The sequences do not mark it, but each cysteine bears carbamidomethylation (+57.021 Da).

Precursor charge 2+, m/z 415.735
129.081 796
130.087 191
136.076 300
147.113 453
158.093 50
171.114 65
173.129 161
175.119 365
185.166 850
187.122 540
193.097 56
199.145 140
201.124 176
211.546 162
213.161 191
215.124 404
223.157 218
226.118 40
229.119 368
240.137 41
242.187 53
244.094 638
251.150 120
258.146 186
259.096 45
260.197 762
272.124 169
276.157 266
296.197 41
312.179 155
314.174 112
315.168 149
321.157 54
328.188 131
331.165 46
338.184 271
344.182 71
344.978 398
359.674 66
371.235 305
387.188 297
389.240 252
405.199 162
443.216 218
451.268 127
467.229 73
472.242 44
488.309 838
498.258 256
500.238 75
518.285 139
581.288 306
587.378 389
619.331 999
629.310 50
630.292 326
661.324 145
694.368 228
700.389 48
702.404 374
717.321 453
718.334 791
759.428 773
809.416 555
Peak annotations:
| m/z | ion |
|---|---|
| 130.087 | y1-NH3 |
| 147.113 | y1 |
| 242.187 | y2-H2O |
| 244.094 | b3 |
| 260.197 | y2 |
| 272.124 | GDV internal |
| 314.174 | DVV internal |
| 328.188 | VVE internal |
| 389.240 | y3 |
| 443.216 | DVVE internal |
| 488.309 | y4 |
| 587.378 | y5 |
| 702.404 | y6 |
| 759.428 | y7 |
Best hit: AGDVVELK, probability 99%
Mods: none | Theoretical neutral mass: 829.4545 Da | Share of listed intensity explained: 31% | Bond coverage: 7 of 7 | Source protein: Alanine--tRNA ligase (alaS, Q57CU0) | Taxon: Brucella abortus | Precursor neutral mass: 829.455 Da

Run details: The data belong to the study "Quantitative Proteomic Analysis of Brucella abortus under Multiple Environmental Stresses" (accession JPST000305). Organism of origin: Brucella abortus. Sample conditions: strain: 104-M; material: cells. The enzyme used for digestion was trypsin. Spectrometer: Q Exactive.